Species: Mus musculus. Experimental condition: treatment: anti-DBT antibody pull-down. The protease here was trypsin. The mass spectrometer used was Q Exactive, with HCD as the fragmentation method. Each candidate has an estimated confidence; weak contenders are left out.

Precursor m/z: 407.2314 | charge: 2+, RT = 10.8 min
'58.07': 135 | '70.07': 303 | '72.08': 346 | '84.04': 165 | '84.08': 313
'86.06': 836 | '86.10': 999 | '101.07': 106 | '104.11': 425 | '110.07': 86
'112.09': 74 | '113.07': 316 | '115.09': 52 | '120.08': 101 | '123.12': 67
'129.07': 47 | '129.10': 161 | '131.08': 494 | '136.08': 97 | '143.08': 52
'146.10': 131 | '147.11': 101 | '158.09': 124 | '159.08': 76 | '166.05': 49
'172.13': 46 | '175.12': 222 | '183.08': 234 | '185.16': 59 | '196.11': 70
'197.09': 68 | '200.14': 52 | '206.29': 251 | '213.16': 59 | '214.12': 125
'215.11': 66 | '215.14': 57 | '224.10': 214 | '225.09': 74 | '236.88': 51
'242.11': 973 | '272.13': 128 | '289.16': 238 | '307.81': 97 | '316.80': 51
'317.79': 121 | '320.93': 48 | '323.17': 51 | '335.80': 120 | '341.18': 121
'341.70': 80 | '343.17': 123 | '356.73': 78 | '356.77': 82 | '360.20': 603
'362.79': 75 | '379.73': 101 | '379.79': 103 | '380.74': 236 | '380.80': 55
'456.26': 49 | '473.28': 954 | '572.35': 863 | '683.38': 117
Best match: [Acetyl]-AQVLAGGR
Estimated confidence: very likely, 85%
Competing matches: something else, long shot, 15%
Theoretical neutral mass: 812.4505 Da
Error: -2.7 ppm
Intensity explained: 61%
Cleavages seen: 5 of 7
Precursor neutral mass: 812.448 Da
Residues the ladder does not order: A1-Q2
Annotated peaks: imm L/I = 86.10; b(2) = 242.11; y(5) = 473.28; y(6) = 572.35; a(1) = 86.06; y(4) = 360.20; imm V = 72.08; y(3) = 289.16; y(1) = 175.12; b(2)-H2O = 224.10; imm Q-NH3 = 84.04; y(3)-NH3 = 272.13; a(2) = 214.12; y(1)-NH3 = 158.09; y(4)-NH3 = 343.17; b(3) = 341.18; y(7)-NH3 = 683.38; imm Q = 101.07; b(2)-NH3 = 225.09; imm R-NH3 = 112.09; y(2)-NH3 = 215.11; int. VL = 213.16; int. VL-CO = 185.16; b(3)-H2O = 323.17; y(5)-NH3 = 456.26; int. AG = 129.07